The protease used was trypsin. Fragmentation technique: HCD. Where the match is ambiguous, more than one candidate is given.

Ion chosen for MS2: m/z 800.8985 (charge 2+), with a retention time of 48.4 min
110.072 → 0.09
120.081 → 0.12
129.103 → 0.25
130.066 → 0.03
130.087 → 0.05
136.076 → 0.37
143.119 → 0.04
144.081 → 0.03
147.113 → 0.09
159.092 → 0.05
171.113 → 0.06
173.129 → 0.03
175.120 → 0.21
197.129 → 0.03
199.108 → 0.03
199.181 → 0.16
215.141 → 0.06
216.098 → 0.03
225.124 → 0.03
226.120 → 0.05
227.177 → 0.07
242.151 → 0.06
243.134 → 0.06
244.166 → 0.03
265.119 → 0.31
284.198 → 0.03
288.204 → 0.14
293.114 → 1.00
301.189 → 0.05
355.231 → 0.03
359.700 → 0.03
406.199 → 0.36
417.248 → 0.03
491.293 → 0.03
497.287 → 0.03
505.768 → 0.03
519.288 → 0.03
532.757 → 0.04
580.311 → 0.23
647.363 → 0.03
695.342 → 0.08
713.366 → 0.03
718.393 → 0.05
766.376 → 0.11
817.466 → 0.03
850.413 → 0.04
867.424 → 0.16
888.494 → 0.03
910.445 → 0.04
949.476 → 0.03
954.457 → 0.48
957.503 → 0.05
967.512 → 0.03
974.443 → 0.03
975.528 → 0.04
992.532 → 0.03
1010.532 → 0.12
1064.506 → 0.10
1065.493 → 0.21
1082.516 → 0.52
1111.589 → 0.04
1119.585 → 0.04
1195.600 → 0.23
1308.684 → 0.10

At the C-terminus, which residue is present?
R, arginine.

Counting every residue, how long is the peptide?
The peptide has 13 residues.

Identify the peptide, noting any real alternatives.
#1 YELIQSTADYEIR (very high, 99%)

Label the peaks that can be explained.
  136.076 imm(Y)
  175.120 y1
  199.181 internal LI-28
  215.141 internal EL-28
  216.098 internal QS
  225.124 internal EL-18
  227.177 internal LI
  242.151 internal IQ
  243.134 internal EL
  265.119 a2
  288.204 y2
  293.114 b2
  406.199 b3
  417.248 y3
  519.288 b4
  532.757 y9-18^2+
  580.311 y4
  695.342 y5
  766.376 y6
  867.424 y7
  954.457 y8
  1064.506 y9-18
  1065.493 y9-17
  1082.516 y9
  1195.600 y10
  1308.684 y11

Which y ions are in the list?
y1, y2, y3, y4, y5, y6, y7, y8, y9, y10 and y11.

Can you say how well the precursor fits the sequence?
The error is +2.7 ppm relative to the theoretical m/z of 800.8963.

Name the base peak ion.
The ion b2 accounts for m/z 293.114: the first 2 residues (YE), charge 1+.

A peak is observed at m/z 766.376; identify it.
The ion y6 gives the peak at m/z 766.376; it corresponds to the last 6 residues (ADYEIR), charge 1+.